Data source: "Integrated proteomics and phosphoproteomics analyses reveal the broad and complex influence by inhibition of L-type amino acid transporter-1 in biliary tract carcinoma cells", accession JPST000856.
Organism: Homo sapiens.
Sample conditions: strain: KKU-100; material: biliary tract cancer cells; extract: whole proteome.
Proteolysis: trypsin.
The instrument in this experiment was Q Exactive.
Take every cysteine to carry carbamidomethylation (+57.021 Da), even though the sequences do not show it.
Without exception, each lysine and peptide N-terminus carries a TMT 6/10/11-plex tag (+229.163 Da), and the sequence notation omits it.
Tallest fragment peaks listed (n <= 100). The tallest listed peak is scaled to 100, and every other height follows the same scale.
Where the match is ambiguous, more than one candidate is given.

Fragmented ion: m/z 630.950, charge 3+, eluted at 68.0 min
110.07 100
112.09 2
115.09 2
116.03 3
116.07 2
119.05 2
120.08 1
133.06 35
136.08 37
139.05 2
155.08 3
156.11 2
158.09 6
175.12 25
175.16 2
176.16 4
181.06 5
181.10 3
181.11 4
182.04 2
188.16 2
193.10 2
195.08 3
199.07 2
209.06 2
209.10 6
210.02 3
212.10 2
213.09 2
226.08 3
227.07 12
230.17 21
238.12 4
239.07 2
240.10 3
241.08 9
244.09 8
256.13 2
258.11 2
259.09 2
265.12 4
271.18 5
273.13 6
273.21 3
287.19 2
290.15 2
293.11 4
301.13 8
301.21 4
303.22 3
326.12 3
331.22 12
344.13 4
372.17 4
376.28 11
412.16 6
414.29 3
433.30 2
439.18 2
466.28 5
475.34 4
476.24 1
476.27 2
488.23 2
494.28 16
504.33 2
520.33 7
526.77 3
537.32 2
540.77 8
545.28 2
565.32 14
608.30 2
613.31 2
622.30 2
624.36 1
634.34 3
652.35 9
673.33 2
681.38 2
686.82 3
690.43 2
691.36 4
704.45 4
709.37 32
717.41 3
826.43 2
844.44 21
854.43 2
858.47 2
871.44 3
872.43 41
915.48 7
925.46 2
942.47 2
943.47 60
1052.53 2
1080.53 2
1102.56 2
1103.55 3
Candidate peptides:
1. TYASGYAHYEEQEN - very high
Modifications: only the fixed ones
Chemical formula: C80[13C]4H116N19[15N]O30
Theoretical neutral mass: 1889.8271 Da
Bond coverage: 11 of 13
Protein match: Zinc finger protein 330 (ZNF330, Q9Y3S2)
Position in protein: 307-320
Organism: Homo sapiens
Measured neutral mass: 1889.828 Da
Ion assignments:
  110.07 imm. H
  116.03 y1-17
  133.06 y1
  136.08 imm. Y
  181.11 internal AH-28
  209.10 internal AH
  230.17 tag ion
  240.10 internal EQ-18
  241.08 internal EE-18
  244.09 y2-18
  258.11 internal EQ
  259.09 internal EE
  265.12 internal YE-28
  273.13 internal HY-28
  293.11 internal YE
  301.13 internal HY
  303.22 a1
  331.22 b1
  372.17 internal YAH
  466.28 a2
  476.27 b2-18
  494.28 b2
  537.32 a3
  540.77 b8^2
  565.32 b3
  622.30 b9^2
  624.36 a4
  634.34 b4-18
  652.35 b4
  681.38 a5
  686.82 b10^2
  691.36 b5-18
  709.37 b5
  844.44 a6
  854.43 b6-18
  872.43 b6
  915.48 a7
  925.46 b7-18
  943.47 b7
  1052.53 a8
  1080.53 b8